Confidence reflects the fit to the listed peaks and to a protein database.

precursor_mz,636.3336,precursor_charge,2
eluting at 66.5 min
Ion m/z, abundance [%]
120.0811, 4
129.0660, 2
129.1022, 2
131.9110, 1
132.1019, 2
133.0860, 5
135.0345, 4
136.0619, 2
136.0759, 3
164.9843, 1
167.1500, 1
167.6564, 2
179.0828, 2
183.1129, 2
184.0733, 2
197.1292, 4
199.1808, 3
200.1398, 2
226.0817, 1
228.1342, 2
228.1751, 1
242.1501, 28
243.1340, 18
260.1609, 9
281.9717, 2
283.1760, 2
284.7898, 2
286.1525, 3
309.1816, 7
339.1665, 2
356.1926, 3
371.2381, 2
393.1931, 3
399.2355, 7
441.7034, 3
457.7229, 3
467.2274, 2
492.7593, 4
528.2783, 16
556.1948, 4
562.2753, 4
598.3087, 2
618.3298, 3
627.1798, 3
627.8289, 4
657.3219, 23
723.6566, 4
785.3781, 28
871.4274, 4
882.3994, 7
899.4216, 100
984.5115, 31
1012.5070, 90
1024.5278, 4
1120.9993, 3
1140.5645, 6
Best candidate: RELEEQNLQL
ID confidence: 99%
Lower-ranked matches: nothing close
Chemical formula: C53H90N16O20 | Precursor error: +0.7 ppm | Bond coverage: 8 of 9 | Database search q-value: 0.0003 | Species: Homo sapiens
Peaks accounted for:
132.1019  y1
200.1398  internal NL-CO
228.1342  internal NL
242.1501  y2-H2O
243.1340  y2-NH3
260.1609  y2
286.1525  b2
356.1926  internal QNL
371.2381  a3
393.1931  b6(2+)
399.2355  b3
441.7034  b7-NH3(2+)
528.2783  b4
562.2753  b9-NH3(2+)
657.3219  b5
785.3781  b6
871.4274  a7
882.3994  b7-NH3
899.4216  b7
984.5115  a8
1012.5070  b8
1140.5645  b9

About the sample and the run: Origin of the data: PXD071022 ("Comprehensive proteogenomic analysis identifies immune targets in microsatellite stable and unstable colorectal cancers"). Sampled organism(s): Homo sapiens. The sample: material: primary tumor tissue (colon); clinical group: colorectal adenocarcinoma; extract: HLA class I peptides (W6/32 immunoprecipitation). Was there a digestion step? No, the peptides were measured without protease treatment. Mass spectrometer: Orbitrap Ascend.